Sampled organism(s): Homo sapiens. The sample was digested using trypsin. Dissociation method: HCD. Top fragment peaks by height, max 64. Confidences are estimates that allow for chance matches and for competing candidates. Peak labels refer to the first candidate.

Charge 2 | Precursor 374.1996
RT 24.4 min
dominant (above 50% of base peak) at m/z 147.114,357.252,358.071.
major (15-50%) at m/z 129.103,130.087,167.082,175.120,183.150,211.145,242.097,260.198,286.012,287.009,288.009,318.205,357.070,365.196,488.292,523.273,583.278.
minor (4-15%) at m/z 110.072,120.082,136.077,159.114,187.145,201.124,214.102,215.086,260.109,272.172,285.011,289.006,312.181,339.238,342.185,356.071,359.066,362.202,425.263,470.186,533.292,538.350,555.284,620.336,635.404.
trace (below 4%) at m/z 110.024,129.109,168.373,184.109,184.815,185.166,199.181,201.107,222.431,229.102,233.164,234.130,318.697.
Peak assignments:
129.103: y1-18
130.087: y1-17
147.114: y1
242.097: b2-18
260.109: b2
260.198: y2
342.185: int. MPL
357.252: y3
365.196: precursor-18^2
488.292: y4
583.278: b5-18
Rank 1: QMMPLK [95%]
Modifications: none
Monoisotopic mass: 746.3819 Da
Error: +3.7 ppm
Bonds covered: 4 of 5
Source protein: UDP-glucose:glycoprotein glucosyltransferase 2 (UGGT2, Q9NYU1)
Species: Homo sapiens
Measured neutral mass: 746.385 Da
Stretches of unproven order: Q1-M2